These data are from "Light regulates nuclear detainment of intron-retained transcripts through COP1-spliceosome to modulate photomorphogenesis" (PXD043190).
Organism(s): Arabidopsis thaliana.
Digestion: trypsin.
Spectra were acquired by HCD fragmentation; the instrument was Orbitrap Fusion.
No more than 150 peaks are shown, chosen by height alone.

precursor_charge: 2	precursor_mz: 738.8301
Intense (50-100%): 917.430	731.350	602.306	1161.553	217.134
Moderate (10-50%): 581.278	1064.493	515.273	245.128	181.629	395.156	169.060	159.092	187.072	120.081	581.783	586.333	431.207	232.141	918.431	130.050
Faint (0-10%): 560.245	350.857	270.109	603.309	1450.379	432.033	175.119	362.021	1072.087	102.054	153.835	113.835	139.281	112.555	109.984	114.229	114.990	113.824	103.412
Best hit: EGEPFWESPWGR
Reliability: 99%
Lower-ranked matches: none
Modifications: none
Molecular formula: C69H89N17O20
Monoisotopic mass: 1475.6470 Da
Explained intensity: 81%
Order not shown by the fragments: E1-G2, P9-W10
Peak assignments: 917.430 is y7, 731.350 is y6, 602.306 is y5, 1161.553 is y9, 217.134 is internal-PF-CO, 581.278 is y9²⁺, 1064.493 is y8, 515.273 is y4, 245.128 is internal-PF, 395.156 is b4-H2O, 169.060 is b2-H2O, 159.092 is immonium W, 187.072 is b2, 120.081 is immonium F, 581.783 is y9²⁺+i, 431.207 is internal-PFW, 232.141 is y2, 918.431 is y7+i, 603.309 is y5+i, 175.119 is y1, 102.054 is a1